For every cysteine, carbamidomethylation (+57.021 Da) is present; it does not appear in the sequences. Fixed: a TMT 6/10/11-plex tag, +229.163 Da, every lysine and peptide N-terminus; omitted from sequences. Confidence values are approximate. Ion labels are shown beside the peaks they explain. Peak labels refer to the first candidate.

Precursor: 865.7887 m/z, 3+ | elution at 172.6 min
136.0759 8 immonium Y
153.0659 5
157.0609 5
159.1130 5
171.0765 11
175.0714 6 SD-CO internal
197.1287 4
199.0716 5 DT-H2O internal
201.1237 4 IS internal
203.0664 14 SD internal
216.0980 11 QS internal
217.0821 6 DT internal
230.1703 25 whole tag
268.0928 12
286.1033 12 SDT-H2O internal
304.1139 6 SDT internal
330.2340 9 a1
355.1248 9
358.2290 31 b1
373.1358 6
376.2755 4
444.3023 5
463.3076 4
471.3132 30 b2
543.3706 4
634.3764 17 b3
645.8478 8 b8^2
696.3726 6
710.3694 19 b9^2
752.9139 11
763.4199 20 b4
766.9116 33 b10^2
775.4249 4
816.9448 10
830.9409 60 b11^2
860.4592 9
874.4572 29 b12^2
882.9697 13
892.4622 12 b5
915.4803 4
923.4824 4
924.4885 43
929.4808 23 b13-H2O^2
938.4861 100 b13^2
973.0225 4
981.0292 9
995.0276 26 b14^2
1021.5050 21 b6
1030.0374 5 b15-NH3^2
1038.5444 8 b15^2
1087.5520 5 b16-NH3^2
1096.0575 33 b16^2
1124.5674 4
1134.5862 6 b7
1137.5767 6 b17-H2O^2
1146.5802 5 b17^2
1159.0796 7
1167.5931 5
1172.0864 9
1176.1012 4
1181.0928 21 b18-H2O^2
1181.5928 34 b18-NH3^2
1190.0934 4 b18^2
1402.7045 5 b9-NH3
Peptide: QLYEEEIRELQSQISDTSVV (probable)
Molecular formula: C109[13C]4H184N27[15N]O41; Precursor error: +6.3 ppm; Cleavages seen: 18 of 19; Source protein: Keratin, type II cytoskeletal 8 (KRT8, P05787); Position in protein: 226-245; Taxon: Homo sapiens; Peptide ends: one end was not made by the enzyme; Stretches of unproven order: none

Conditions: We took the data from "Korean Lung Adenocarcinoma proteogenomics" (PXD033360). This sample is of Homo sapiens origin. Conditions of this sample: material: lung tissue; clinical group: never-smoker lung adenocarcinoma without EGFR or ALK alteration; extract: tryptic peptides, high-pH reversed-phase fraction, global proteome; fraction: 7. Protease for the digest: trypsin. The peptide ions were fragmented by HCD; the mass spectrometer was Q Exactive.